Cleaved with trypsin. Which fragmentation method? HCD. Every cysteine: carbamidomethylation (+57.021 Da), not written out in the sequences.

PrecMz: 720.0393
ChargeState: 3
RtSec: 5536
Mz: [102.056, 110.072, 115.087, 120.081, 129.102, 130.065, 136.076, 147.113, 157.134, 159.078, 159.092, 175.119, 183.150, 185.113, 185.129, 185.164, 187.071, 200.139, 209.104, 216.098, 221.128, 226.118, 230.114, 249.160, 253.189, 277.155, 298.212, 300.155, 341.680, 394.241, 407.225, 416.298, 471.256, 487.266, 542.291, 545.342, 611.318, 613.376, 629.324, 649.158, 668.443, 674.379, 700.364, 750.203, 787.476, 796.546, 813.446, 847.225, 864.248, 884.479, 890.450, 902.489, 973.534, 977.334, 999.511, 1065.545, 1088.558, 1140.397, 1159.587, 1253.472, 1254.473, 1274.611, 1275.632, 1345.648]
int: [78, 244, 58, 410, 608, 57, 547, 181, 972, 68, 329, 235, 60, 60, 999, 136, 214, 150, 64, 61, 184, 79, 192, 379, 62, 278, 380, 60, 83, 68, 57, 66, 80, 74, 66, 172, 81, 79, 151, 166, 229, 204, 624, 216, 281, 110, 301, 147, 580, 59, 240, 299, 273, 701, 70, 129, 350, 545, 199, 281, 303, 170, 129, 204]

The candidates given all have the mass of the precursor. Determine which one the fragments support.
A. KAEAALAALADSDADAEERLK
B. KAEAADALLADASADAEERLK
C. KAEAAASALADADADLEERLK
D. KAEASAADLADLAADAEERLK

C
The counts of b and y ions that match are 6 for A, 7 for B, 22 for C and 6 for D.

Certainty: 99%
Fragment matches: 102.056 E immonium, 129.102 y(1)-H2O, 147.113 y(1), 200.139 b(2), 230.114 internal-AAS, 300.155 internal-LAD, 341.680 b(8)-H2O(2+), 394.241 y(6)(2+), 407.225 b(9)(2+), 416.298 y(3), 471.256 b(5), 487.266 y(8)(2+), 542.291 b(6), 545.342 y(4), 611.318 b(7)-H2O, 629.324 b(7), 674.379 y(5), 700.364 b(8), 787.476 y(6), 813.446 b(9), 884.479 b(10), 902.489 y(7), 973.534 y(8), 999.511 b(11), 1088.558 y(9), 1159.587 y(10), 1274.611 y(11), 1345.648 y(12)